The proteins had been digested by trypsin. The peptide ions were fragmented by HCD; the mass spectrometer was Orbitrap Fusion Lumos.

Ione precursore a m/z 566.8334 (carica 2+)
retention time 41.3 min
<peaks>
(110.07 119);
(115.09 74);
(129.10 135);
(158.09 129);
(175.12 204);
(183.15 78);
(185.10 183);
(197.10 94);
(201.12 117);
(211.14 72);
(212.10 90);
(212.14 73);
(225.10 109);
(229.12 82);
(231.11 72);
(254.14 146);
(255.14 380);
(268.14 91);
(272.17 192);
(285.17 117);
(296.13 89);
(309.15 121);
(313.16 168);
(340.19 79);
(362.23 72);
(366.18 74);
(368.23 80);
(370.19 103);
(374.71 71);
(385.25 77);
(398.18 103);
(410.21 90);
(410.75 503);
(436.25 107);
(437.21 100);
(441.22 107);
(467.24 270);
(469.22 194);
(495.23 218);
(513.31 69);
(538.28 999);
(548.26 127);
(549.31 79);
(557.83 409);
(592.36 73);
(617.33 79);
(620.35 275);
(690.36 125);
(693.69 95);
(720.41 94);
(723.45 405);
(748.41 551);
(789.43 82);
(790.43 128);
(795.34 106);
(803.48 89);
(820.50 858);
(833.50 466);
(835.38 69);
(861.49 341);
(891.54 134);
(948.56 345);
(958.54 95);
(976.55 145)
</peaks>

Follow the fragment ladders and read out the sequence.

The neutral mass is 1131.652 Da for the 2+ precursor at m/z 566.8334.

y-ion ladder, read starting at the C-terminus, from H2O plus a proton (19.018):
y1 175.12: +156.10 = R
y2 272.17: +97.05 = P
y3 385.25: +113.08 = L/I
y4 513.31: +128.06 = Q
y6 723.45: +210.14 = a gap that may be L/I + P (this step gives no order)
y7 820.50: +97.05 = P
y8 891.54: +71.04 = A
y9 948.56: +57.02 = G
Between the last y ion and the whole peptide (MH+): 184.10 = a gap that may be P + S (this step gives no order)

b ions in order from the N-terminus, measured from a proton (1.007):
b(n) 185.10: +184.09 = a gap that may be P + S (this step gives no order)
b(n) 313.16: +128.06 = a gap that may be Q, or A + G (this step gives no order)
b(n) 410.21: +97.05 = P
b(n) 620.35: +210.14 = a gap that may be L/I + P (this step gives no order)
b(n) 748.41: +128.06 = Q
b(n) 861.49: +113.08 = L/I
b(n) 958.54: +97.05 = P
Delta mass, final b ion to full peptide (MH+ minus water): 156.11 = R

Together the steps give [gap 184.09]GAP[gap 210.14]QLPR, with each open stretch written as its mass. Mass does not tell L from I, so L stands for either.

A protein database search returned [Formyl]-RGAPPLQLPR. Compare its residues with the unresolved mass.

184.09: [Formyl]-R, 184.096 by calculation
210.14: PL, 210.137 by calculation
Whole peptide: calculated 1131.651 Da, measured 1131.652.

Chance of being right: 0.90
Interpreted peaks:
y1-NH3	158.09
y1	175.12
PL-CO internal	183.15
b1	185.10
PL internal	211.14
b2-NH3	225.10
b5++	254.14
y2-NH3	255.14
y2	272.17
a3	285.17
b3-NH3	296.13
b3	313.16
y6++	362.23
y3-NH3	368.23
b7++	374.71
y3	385.25
b4	410.21
y7++	410.75
PPLQ internal	436.25
y4	513.31
parent-H2O++	557.83
a6	592.36
b6	620.35
a7	720.41
y6	723.45
b7	748.41
y7-NH3	803.48
y7	820.50
a8	833.50
b8	861.49
y8	891.54
y9	948.56
b9	958.54